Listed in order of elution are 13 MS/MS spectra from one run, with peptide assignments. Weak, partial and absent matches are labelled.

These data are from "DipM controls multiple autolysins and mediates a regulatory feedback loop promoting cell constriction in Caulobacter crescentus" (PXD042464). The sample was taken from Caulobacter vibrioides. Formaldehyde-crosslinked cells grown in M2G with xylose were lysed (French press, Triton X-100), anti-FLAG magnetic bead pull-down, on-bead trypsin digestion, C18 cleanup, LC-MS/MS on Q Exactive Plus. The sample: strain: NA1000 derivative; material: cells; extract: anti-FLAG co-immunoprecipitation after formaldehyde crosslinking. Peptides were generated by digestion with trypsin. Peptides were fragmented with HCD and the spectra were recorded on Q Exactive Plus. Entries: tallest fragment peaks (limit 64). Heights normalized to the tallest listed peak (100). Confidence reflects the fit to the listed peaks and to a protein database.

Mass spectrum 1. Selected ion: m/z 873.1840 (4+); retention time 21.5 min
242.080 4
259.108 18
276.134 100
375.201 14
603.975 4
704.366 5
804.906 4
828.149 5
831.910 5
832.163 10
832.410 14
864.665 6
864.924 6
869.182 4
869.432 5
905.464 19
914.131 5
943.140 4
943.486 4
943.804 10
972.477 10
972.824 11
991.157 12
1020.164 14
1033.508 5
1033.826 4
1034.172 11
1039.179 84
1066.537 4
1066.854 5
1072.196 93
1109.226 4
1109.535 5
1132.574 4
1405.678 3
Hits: {"FQVGSGSSSYARPAVADAGHHAPARNPVAEQQAR": "60%"}
Fragment assignments:
* 704.366 = y(13) 2+
* 905.464 = y(17) 2+
* 603.975 = y(17) 3+
* 914.131 = y(26) 3+
* 943.140 = y(27) 3+
* 991.157 = y(29) 3+
* 1020.164 = y(30) 3+
* 1039.179 = y(31) 3+
* 1072.196 = y(32) 3+
* 276.134 = b(2)
* 375.201 = b(3)
* 1405.678 = y(27)-NH3 2+
* 259.108 = b(2)-NH3

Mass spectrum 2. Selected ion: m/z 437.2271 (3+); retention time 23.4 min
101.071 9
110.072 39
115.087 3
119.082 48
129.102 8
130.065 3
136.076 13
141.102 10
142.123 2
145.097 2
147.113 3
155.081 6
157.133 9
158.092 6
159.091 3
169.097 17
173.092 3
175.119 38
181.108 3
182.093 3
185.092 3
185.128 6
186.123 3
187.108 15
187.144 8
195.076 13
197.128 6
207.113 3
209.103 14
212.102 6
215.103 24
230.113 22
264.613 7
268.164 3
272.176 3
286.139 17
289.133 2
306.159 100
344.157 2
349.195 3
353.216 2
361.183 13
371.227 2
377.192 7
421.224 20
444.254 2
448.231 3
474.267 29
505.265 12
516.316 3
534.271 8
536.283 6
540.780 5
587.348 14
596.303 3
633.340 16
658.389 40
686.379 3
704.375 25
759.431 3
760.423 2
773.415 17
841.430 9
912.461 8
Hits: {"TQAPAHAVLDMR": "99%"}
Modifications: none; Monoisotopic mass: 1308.6609 Da; Backbone bonds with an ion: 9 of 11; Species: Caulobacter vibrioides
Fragment assignments:
* 175.119 = y(1)
* 306.159 = y(2)
* 534.271 = y(4)
* 633.340 = y(5)
* 704.375 = y(6)
* 841.430 = y(7)
* 421.224 = y(7) 2+
* 912.461 = y(8)
* 505.265 = y(9) 2+
* 540.780 = y(10) 2+
* 230.113 = b(2)
* 158.092 = y(1)-NH3
* 289.133 = y(2)-NH3
* 448.231 = y(8)-NH3 2+
* 596.303 = y(11)-NH3 2+
* 212.102 = b(2)-H2O
* 141.102 = internal AP-CO
* 169.097 = internal AP
* 181.108 = internal AH-CO
* 209.103 = internal AH
* 377.192 = internal APAH
* 101.071 = immonium Q
* 110.072 = immonium H

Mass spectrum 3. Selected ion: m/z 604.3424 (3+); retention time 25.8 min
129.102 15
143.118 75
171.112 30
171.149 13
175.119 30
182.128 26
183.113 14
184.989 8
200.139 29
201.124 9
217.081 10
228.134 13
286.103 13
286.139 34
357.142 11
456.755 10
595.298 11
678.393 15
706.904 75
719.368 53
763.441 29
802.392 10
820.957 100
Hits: {"AVDIGTQPVRDVGLSKR": "90%"}
Modifications: none; Monoisotopic mass: 1810.0061 Da; Backbone bonds with an ion: 5 of 16; Species: Caulobacter vibrioides
Fragment assignments:
* 175.119 = y(1)
* 678.393 = y(12) 2+
* 706.904 = y(13) 2+
* 763.441 = y(14) 2+
* 820.957 = y(15) 2+
* 171.112 = b(2)
* 286.139 = b(3)
* 143.118 = a(2)
* 183.113 = internal LS-H2O
* 201.124 = internal LS

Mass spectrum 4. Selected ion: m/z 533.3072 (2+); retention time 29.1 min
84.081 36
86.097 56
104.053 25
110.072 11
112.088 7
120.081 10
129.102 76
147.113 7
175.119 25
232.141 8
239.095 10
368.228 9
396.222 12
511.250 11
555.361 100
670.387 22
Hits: {"[Gln->pyro-Glu]-QGKVDPLIGR": "90%"}
Modifications: cyclisation to pyroglutamate on the N-terminus; Monoisotopic mass: 1064.5978 Da; Backbone bonds with an ion: 4 of 9; Species: Caulobacter vibrioides
Fragment assignments:
* 175.119 = y(1)
* 232.141 = y(2)
* 555.361 = y(5)
* 670.387 = y(6)
* 396.222 = b(4)
* 511.250 = b(5)
* 368.228 = a(4)
* 84.081 = immonium K-NH3
* 86.097 = immonium L/I
* 112.088 = immonium R-NH3

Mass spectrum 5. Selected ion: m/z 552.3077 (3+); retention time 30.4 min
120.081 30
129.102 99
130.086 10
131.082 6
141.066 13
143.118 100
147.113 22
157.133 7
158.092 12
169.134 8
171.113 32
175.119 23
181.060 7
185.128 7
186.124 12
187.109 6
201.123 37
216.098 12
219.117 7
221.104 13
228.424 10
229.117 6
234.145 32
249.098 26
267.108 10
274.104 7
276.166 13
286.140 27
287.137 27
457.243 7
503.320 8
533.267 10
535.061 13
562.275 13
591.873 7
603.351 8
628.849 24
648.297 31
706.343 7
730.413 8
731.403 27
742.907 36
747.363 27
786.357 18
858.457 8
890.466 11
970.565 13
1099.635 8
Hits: {"AVDIGTQPVRDVGLSK": "90%"}
Modifications: none; Monoisotopic mass: 1653.9050 Da; Backbone bonds with an ion: 7 of 15; Species: Caulobacter vibrioides
Fragment assignments:
* 147.113 = y(1)
* 234.145 = y(2)
* 503.320 = y(5)
* 970.565 = y(9)
* 628.849 = y(12) 2+
* 742.907 = y(14) 2+
* 171.113 = b(2)
* 286.140 = b(3)
* 129.102 = y(1)-H2O
* 130.086 = y(1)-NH3
* 143.118 = a(2)
* 287.137 = internal GTQ

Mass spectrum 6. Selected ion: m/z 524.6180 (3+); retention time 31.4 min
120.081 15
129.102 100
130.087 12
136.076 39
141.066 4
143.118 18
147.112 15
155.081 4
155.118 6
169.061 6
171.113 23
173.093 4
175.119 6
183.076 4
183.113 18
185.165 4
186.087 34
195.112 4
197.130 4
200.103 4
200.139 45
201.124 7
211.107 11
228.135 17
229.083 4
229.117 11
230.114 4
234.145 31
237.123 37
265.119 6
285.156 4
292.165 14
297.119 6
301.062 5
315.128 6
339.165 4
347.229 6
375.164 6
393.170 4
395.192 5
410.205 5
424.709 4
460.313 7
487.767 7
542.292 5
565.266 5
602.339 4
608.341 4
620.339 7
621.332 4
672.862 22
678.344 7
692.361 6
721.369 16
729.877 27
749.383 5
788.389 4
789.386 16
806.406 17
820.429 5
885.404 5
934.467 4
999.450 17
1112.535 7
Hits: {"LNEQIRDAGDILSK": "99%"}
Modifications: none; Monoisotopic mass: 1570.8315 Da; Backbone bonds with an ion: 8 of 13; Species: Caulobacter vibrioides
Fragment assignments:
* 147.112 = y(1)
* 234.145 = y(2)
* 347.229 = y(3)
* 460.313 = y(4)
* 487.767 = y(9) 2+
* 608.341 = y(11) 2+
* 672.862 = y(12) 2+
* 729.877 = y(13) 2+
* 228.135 = b(2)
* 1112.535 = b(10)
* 129.102 = y(1)-H2O
* 130.087 = y(1)-NH3
* 721.369 = y(13)-NH3 2+
* 211.107 = b(2)-NH3
* 339.165 = b(3)-H2O
* 200.139 = a(2)

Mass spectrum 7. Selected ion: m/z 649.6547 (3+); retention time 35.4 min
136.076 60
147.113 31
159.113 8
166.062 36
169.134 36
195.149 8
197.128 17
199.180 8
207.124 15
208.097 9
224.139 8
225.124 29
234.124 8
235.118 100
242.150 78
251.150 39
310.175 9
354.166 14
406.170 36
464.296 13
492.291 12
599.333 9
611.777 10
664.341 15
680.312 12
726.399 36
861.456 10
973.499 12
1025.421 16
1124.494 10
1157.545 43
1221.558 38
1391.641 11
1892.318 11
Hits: {"LQLHPHPVEFEM[Oxidation]YYK": "99%"}
Modifications: oxidation on M12; Monoisotopic mass: 1945.9397 Da; Backbone bonds with an ion: 8 of 14; Species: Caulobacter vibrioides
Fragment assignments:
* 147.113 = y(1)
* 310.175 = y(2)
* 1025.421 = y(7)
* 1124.494 = y(8)
* 1221.558 = y(9)
* 242.150 = b(2)
* 492.291 = b(4)
* 726.399 = b(6)
* 664.341 = b(11) 2+
* 1157.545 = y(9)-CH4SO
* 224.139 = b(2)-H2O
* 225.124 = b(2)-NH3
* 464.296 = a(4)
* 169.134 = internal PV-CO
* 197.128 = internal PV
* 207.124 = internal HP-CO
* 235.118 = internal HP
* 251.150 = internal LH
* 136.076 = immonium Y

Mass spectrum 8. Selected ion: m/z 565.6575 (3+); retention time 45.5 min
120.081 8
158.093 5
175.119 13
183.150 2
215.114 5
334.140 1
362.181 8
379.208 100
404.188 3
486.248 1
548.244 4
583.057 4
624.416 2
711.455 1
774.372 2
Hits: {"RVVGVLSPIEQLGGDR": "90%"}
Modifications: none; Monoisotopic mass: 1693.9475 Da; Backbone bonds with an ion: 5 of 15; Species: Caulobacter vibrioides
Fragment assignments:
* 175.119 = y(1)
* 404.188 = y(4)
* 774.372 = y(7)
* 624.416 = b(6)
* 711.455 = b(7)
* 158.093 = y(1)-NH3
* 120.081 = b(2)-NH3 2+

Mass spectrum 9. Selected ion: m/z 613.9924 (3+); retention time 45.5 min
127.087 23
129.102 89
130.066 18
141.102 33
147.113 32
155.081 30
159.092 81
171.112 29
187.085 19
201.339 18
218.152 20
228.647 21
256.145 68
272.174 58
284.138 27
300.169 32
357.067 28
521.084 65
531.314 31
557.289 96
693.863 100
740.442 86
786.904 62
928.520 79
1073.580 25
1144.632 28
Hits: {"LGPWGGQADDALKAELAK": "90%"}
Modifications: none; Monoisotopic mass: 1838.9527 Da; Backbone bonds with an ion: 8 of 17; Species: Caulobacter vibrioides
Fragment assignments:
* 147.113 = y(1)
* 218.152 = y(2)
* 531.314 = y(5)
* 1073.580 = y(10)
* 1144.632 = y(11)
* 693.863 = y(14) 2+
* 786.904 = y(15) 2+
* 557.289 = y(16) 3+
* 171.112 = b(2)
* 129.102 = y(1)-H2O
* 159.092 = immonium W

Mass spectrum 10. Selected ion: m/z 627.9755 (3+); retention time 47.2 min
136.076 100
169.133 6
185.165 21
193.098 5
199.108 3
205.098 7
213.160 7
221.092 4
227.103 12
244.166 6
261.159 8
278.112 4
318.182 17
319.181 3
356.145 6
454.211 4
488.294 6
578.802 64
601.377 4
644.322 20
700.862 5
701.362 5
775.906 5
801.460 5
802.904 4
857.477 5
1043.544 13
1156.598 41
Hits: {"GGYGFLMPEEEALANRK": "90%"}
Modifications: none; Monoisotopic mass: 1880.9091 Da; Backbone bonds with an ion: 7 of 16; Species: Caulobacter vibrioides
Fragment assignments:
* 488.294 = y(4)
* 601.377 = y(5)
* 801.460 = y(7)
* 1156.598 = y(10)
* 578.802 = y(10) 2+
* 644.322 = y(11) 2+
* 700.862 = y(12) 2+
* 802.904 = y(14) 2+
* 278.112 = b(3)
* 193.098 = internal GY-CO
* 199.108 = internal PE-CO
* 205.098 = internal GF
* 221.092 = internal GY
* 227.103 = internal PE
* 261.159 = internal FL
* 318.182 = internal GFL
* 356.145 = internal PEE
* 136.076 = immonium Y
* 701.362 = y(12) 2+ isotope

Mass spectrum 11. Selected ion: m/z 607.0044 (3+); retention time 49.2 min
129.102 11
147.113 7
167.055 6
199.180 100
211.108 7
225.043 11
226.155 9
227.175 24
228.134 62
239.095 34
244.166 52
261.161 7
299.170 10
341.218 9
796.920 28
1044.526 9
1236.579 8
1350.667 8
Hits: {"LILGQLHAGDDEISLPK": "90%"}
Modifications: none; Monoisotopic mass: 1817.9887 Da; Backbone bonds with an ion: 4 of 16; Species: Caulobacter vibrioides
Fragment assignments:
* 147.113 = y(1)
* 244.166 = y(2)
* 1044.526 = y(10)
* 796.920 = y(15) 2+
* 227.175 = b(2)
* 129.102 = y(1)-H2O
* 226.155 = y(2)-H2O
* 199.180 = a(2)
* 299.170 = internal LGQ

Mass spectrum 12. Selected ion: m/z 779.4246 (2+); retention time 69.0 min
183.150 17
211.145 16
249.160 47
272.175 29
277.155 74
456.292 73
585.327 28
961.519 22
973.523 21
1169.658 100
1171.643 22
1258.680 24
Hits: {"WLSPILNYDPLAR": "90%"}
Modifications: none; Monoisotopic mass: 1556.8351 Da; Backbone bonds with an ion: 4 of 12; Species: Caulobacter vibrioides
Fragment assignments:
* 456.292 = y(4)
* 961.519 = y(8)
* 1171.643 = y(10)
* 1258.680 = y(11)
* 272.175 = a(2)

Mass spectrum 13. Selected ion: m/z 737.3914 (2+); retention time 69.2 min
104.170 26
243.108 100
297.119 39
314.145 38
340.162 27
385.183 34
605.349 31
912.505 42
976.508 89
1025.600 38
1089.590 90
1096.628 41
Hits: {"AGNAALEEIVM[Oxidation]ALR": "90%"}
Modifications: oxidation on M11; Monoisotopic mass: 1472.7657 Da; Backbone bonds with an ion: 5 of 13; Species: Caulobacter vibrioides
Fragment assignments:
* 605.349 = y(5)
* 976.508 = y(8)
* 1089.590 = y(9)
* 243.108 = b(3)
* 314.145 = b(4)
* 385.183 = b(5)
* 1025.600 = y(9)-CH4SO
* 1096.628 = y(10)-CH4SO
* 297.119 = b(4)-NH3